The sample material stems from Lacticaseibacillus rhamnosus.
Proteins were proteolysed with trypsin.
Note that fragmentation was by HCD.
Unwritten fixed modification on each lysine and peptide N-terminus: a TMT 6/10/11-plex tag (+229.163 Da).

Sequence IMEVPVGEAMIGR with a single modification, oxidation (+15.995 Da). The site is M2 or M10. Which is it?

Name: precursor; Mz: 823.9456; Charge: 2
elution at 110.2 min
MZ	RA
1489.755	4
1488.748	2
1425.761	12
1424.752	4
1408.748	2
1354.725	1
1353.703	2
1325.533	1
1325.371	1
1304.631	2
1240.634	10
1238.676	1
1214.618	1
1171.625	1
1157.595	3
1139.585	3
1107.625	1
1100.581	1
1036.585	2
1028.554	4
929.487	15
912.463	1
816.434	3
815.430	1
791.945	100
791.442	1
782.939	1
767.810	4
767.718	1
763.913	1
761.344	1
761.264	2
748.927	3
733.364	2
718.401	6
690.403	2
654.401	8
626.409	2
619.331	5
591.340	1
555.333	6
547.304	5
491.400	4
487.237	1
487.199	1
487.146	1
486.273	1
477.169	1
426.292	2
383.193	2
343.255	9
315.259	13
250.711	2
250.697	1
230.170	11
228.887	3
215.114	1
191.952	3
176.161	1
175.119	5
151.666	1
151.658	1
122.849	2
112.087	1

The modification is located at M2, i.e. IM[Oxidation]EVPVGEAMIGR. The observation of y5 at 547.304, b4 at 718.401 and y9 at 929.487 is consistent with M2 and inconsistent with M10.

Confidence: confident
What each peak is: 175.12 = y1 +R, 547.30 = y5, 733.36 = y7 +GE, 929.49 = y9 +PV, 1028.55 = y10 +V, 1157.60 = y11 +E, 1304.63 = y12 +M[Oxidation], 343.26 = b1 +I, 619.33 = b3 +M[Oxidation]E, 718.40 = b4 +V, 1100.58 = b8, 1171.63 = b9 +A, 215.11 = y2-NH3, 912.46 = y9-NH3, 1139.59 = y11-H2O, 1240.63 = y12-CH4SO, 426.29 = b2-CH4SO, 555.33 = b3-CH4SO, 654.40 = b4-CH4SO, 1036.59 = b8-CH4SO, 1107.63 = b9-CH4SO, 315.26 = a1, 591.34 = a3, 690.40 = a4, 791.95 = precursor-CH4SO^2, 815.43 = precursor-NH3^2, 383.19 = internal PVGE, 112.09 = imm. R-NH3, 230.17 = whole tag